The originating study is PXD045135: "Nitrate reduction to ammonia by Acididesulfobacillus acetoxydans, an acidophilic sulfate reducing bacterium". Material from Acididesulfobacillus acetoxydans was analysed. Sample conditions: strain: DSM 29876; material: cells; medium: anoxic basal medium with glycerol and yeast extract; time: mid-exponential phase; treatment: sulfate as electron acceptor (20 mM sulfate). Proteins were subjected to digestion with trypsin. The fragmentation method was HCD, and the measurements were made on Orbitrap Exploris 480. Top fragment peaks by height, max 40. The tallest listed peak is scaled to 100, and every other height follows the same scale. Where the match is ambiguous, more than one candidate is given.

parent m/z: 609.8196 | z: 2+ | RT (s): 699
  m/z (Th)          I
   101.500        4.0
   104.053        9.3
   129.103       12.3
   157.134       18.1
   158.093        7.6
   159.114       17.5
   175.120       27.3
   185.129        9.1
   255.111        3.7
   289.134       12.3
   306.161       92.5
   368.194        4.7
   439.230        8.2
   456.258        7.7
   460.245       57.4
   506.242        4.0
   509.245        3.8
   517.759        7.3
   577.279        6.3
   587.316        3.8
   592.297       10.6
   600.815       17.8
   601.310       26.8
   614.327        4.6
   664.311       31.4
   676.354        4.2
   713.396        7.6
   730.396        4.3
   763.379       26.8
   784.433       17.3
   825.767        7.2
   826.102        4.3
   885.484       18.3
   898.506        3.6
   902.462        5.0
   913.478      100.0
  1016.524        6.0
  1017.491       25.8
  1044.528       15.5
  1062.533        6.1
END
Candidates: {"ALDRVSAAEMR": 0.99}
Monoisotopic mass: 1217.6187 Da | Precursor error: +4.9 ppm | Intensity explained: 86% | Bonds covered: 9 of 10 | From protein: Carbamate kinase (DEACI_0288, A0A8S0XD03) | Location: 252-262 | Taxon: Acididesulfobacillus acetoxydans | Observed mass: 1217.625 Da
Interpreted peaks:
175.120 → y1
306.161 → y2
506.242 → y4
577.279 → y5
664.311 → y6
763.379 → y7
460.245 → y8++
517.759 → y9++
185.129 → b2
456.258 → b4
713.396 → b7
784.433 → b8
913.478 → b9
1044.528 → b10
158.093 → y1-NH3
289.134 → y2-NH3
902.462 → y8-NH3
1017.491 → y9-NH3
509.245 → y9-NH3++
439.230 → b4-NH3
157.134 → a2
885.484 → a9
1016.524 → a10
600.815 → precursor-H2O++
601.310 → precursor-NH3++
104.053 → immonium M